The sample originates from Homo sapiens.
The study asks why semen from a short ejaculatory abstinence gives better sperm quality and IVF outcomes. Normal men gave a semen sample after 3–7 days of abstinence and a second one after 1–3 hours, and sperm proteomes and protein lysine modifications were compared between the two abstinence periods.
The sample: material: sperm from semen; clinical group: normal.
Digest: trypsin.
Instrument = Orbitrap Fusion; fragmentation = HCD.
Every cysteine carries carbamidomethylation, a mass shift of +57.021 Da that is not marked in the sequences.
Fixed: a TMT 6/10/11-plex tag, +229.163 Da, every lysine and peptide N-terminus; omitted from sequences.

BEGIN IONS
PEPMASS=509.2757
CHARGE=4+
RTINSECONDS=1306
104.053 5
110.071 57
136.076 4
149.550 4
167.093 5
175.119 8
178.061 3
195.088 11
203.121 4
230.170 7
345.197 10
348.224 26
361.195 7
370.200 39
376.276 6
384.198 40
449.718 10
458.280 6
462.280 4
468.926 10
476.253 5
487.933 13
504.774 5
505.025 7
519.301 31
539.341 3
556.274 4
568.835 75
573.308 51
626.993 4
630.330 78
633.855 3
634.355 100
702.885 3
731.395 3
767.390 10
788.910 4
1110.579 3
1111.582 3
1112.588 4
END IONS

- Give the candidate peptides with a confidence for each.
  DIDGHMVNLDKYR
Match confidence: high, 99%

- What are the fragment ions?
  - Imm-M, 104.053
- Imm-H, 110.071
- Imm-Y, 136.076
- int. GH-CO, 167.093
- y1, 175.119
- int. GH, 195.088
- intact tag, 230.170
- b1, 345.197
- y3 2+, 348.224
- b5 2+, 384.198
- b6 2+, 449.718
- b2, 458.280
- y5 2+, 462.280
- y9 3+, 468.926
- y10 3+, 487.933
- precursor-H2O 4+, 504.774
- precursor-NH3 4+, 505.025
- y6 2+, 519.301
- b8 2+, 556.274
- y7 2+, 568.835
- b3, 573.308
- b4, 630.330
- y8 2+, 634.355
- y9 2+, 702.885
- y10 2+, 731.395
- b5, 767.390
- y11 2+, 788.910

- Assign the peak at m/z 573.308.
  That peak, m/z 573.308, is b3: the first 3 residues (DID), charge 1+.

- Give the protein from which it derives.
  Phospholipid hydroperoxide glutathione peroxidase GPX4 (GPX4, P36969), residues 48 to 60.

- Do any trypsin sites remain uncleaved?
  The enzyme failed to cut after K11, giving a count of 1.